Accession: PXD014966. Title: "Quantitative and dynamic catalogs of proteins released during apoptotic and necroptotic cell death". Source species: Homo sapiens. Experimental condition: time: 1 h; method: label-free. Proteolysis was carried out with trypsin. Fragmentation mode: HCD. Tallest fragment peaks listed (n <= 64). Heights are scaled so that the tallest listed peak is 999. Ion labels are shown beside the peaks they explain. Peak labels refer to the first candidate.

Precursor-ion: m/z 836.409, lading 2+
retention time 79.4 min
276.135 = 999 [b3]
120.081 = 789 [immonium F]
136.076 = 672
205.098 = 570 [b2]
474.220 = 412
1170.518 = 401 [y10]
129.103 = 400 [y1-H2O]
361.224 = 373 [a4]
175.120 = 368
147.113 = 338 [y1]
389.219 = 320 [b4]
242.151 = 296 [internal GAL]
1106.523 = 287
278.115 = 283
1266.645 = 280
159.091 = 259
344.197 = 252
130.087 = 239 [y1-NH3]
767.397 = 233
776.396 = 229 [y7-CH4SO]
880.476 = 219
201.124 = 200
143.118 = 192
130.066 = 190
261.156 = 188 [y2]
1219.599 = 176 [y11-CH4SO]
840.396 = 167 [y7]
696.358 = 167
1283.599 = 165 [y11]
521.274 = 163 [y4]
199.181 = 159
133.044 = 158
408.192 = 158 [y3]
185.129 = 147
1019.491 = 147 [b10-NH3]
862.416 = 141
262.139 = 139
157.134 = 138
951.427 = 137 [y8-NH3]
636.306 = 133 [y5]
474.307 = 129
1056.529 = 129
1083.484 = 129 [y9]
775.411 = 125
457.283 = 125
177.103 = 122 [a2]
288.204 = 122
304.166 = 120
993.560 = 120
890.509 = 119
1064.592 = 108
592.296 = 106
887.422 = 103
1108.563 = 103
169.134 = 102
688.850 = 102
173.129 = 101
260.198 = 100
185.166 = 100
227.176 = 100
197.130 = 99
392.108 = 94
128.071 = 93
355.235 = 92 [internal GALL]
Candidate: FGALLSDQGFDLM(ox)NK 99%
Modifications: oxidation on M13
Chemical formula: C74H114N18O24S
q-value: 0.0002